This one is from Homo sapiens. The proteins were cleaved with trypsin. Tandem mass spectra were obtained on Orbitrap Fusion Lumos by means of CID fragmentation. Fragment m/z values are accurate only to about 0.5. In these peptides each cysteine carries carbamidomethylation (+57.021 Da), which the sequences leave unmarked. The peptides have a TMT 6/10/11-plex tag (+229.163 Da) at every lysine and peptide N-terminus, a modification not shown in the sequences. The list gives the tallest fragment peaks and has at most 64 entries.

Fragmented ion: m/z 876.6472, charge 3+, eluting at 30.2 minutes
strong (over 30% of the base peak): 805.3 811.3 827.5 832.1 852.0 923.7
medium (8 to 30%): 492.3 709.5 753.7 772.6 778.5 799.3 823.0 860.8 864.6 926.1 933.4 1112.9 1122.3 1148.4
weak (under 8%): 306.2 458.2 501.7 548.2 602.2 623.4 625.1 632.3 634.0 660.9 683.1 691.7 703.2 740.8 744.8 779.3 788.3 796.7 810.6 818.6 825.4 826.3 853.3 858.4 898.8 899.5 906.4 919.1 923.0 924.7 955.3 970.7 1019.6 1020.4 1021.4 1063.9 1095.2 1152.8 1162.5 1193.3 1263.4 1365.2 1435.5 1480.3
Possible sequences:
* EVGSTETSQDGDAS(ph)S(ph)S(ph)EGEMR (confidence 98%)
Chemical formula: C89[13C]4H154N26[15N]O53P3S
Intensity explained: 30%
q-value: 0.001
Protein match: PHD finger protein 23 (PHF23, Q9BUL5)
Peaks accounted for: y(2) = 306.2; b(2) = 458.2; y(4) = 492.3; y(9)-98^2 = 548.2; b(4) = 602.2; b(10)^2 = 632.3; b(11)^2 = 660.9; y(11)^2 = 683.1; y(12)-98^2 = 691.7; b(5) = 703.2; b(12)-18^2 = 709.5; y(12)^2 = 740.8; b(13)-18^2 = 744.8; b(13)^2 = 753.7; y(14)-98^2 = 799.3; b(6) = 832.1; y(15)^2 = 898.8; b(7) = 933.4; b(8) = 1020.4; b(8) iso1 = 1021.4; y(9)-98 = 1095.2; b(19)-98^2 = 1112.9; y(8) = 1122.3; b(9) = 1148.4; b(19)-18^2 = 1152.8; y(9) = 1193.3; b(10) = 1263.4; y(11) = 1365.2; b(12) = 1435.5; y(12) = 1480.3